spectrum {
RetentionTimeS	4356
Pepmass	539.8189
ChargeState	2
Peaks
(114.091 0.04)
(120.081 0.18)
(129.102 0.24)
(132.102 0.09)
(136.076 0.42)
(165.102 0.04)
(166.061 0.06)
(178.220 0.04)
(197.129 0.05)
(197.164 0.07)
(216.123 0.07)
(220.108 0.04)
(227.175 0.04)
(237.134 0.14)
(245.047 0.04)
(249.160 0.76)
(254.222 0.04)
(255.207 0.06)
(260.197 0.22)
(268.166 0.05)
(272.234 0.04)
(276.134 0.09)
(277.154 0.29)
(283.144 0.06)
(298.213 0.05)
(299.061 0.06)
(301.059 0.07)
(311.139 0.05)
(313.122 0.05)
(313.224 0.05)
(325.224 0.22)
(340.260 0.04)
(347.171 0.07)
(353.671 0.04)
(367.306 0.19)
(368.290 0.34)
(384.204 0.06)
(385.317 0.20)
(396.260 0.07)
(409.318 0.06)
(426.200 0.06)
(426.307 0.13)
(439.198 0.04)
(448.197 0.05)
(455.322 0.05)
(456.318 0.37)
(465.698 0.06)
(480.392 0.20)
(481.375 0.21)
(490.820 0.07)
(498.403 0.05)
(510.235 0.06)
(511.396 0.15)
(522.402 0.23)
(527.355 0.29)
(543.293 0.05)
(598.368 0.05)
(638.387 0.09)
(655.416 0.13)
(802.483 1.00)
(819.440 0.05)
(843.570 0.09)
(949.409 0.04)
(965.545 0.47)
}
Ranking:
1. IYFQAPVKI [0.99]
Mods: none
Elemental formula: C54H83N11O12
Error: +0.9 ppm
Explained intensity: 59%
Bonds covered: 7 of 8
Residues whose order the peaks leave open: P6-V7
Fragment assignments: 114.091 [y1-H2O], 120.081 [Imm-F], 132.102 [y1], 136.076 [Imm-Y], 197.129 [internal PV], 249.160 [a2], 260.197 [y2], 268.166 [internal APV], 276.134 [internal FQ], 277.154 [b2], 283.144 [internal YF-CO], 311.139 [internal YF], 325.224 [internal PVK], 347.171 [internal FQA], 396.260 [internal APVK], 439.198 [internal YFQ], 456.318 [y4], 510.235 [internal YFQA], 527.355 [y5], 638.387 [y6-NH3], 655.416 [y6], 802.483 [y7], 819.440 [b7], 965.545 [y8]

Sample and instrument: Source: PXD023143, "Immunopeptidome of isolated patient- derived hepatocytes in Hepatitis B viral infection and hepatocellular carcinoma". Biological source: Homo sapiens. The sample: extract: HLA-I bound peptides (immunoprecipitation). There was no protease digestion in this experiment. Instrument: Orbitrap Fusion Lumos; fragmentation: HCD.